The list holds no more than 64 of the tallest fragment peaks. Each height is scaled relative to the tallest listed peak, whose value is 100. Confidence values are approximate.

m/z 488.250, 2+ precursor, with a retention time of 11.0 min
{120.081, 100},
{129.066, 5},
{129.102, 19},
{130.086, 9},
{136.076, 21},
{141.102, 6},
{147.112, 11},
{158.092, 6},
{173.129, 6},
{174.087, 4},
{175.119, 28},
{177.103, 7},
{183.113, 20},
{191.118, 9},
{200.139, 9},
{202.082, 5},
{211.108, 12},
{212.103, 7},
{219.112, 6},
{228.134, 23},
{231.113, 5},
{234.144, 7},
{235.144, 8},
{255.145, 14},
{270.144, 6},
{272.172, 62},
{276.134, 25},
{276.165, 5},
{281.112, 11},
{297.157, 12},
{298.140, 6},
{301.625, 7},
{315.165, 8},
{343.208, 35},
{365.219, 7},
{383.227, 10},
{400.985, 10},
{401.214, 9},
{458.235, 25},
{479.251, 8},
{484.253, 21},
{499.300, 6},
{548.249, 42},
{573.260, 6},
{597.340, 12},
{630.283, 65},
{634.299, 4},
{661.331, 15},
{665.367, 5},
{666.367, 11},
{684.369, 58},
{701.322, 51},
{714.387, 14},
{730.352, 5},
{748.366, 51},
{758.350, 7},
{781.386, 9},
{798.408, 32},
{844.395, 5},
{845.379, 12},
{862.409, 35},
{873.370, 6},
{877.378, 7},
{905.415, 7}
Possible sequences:
* INSIM[Oxidation]EPR - confident
PTMs: oxidation on M5
Monoisotopic mass: 974.4855 Da
Matched intensity: 43%
Organism: Mus musculus
Measured neutral mass: 974.485 Da
Annotation: 175.12 y1 +R, 272.17 y2 +P, 401.21 y3 +E, 548.25 y4 +M[Oxidation], 661.33 y5 +I, 748.37 y6 +S, 862.41 y7 +N, 228.13 b2 +IN, 315.17 b3 +S, 158.09 y1-NH3, 255.15 y2-NH3, 484.25 y4-CH4SO, 684.37 y6-CH4SO, 730.35 y6-H2O, 798.41 y7-CH4SO, 844.40 y7-H2O, 845.38 y7-NH3, 211.11 b2-NH3, 297.16 b3-H2O, 298.14 b3-NH3, 200.14 a2

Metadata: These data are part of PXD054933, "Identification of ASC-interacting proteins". Biological source: Mus musculus. BMDMs primed with LPS (500 ng/mL, 4 h) then ATP (5 mM, 20 min); lysates immunoprecipitated with anti-ASC antibody; LC-MS/MS on Q Exactive HF. Recorded for this sample: material: bone marrow-derived macrophages; genotype: Asc knockout; treatment: LPS plus ATP; dose: LPS 500 ng/mL, ATP 5 mM; extract: anti-ASC immunoprecipitation. enzyme=trypsin. Run on Q Exactive HF, fragmented with HCD.